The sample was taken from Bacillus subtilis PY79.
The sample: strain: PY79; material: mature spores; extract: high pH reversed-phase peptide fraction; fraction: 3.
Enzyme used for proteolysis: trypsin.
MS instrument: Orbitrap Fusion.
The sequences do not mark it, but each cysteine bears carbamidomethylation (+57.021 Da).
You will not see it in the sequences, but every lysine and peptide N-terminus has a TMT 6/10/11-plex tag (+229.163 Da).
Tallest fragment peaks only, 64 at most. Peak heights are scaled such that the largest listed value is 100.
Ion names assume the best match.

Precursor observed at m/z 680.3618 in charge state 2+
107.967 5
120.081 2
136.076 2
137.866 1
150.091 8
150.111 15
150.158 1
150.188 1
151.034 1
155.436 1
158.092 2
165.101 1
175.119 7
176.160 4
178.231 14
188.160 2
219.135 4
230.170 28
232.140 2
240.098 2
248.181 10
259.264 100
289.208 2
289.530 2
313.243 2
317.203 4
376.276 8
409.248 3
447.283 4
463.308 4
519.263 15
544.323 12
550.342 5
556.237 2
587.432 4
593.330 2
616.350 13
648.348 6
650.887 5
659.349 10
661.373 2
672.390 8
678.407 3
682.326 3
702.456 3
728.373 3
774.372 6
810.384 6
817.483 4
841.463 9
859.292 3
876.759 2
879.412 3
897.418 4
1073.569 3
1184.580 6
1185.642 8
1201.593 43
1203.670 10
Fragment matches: 376.276 is y(1) | 463.308 is y(2) | 550.342 is y(3) | 841.463 is y(5) | 317.203 is b(1) | 519.263 is b(3) | 682.326 is b(4) | 810.384 is b(5) | 897.418 is b(6) | 661.373 is y(4)-NH3 | 879.412 is b(6)-H2O | 289.208 is a(1) | 136.076 is imm. Y | 230.170 is cleaved tag
Rank 1: SSDYQSSK - confident, 99%
PTMs: only the fixed ones
Formula: C52[13C]8H96N12[15N]2O21
Precursor mass error: +0.5 ppm
Intensity explained: 21%
Backbone bonds with an ion: 6 of 7
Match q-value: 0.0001
From protein: Spore coat protein B (cotB, P07789)
Neutral mass: 1358.709 Da
Order not fixed by the main ion series: S2-D3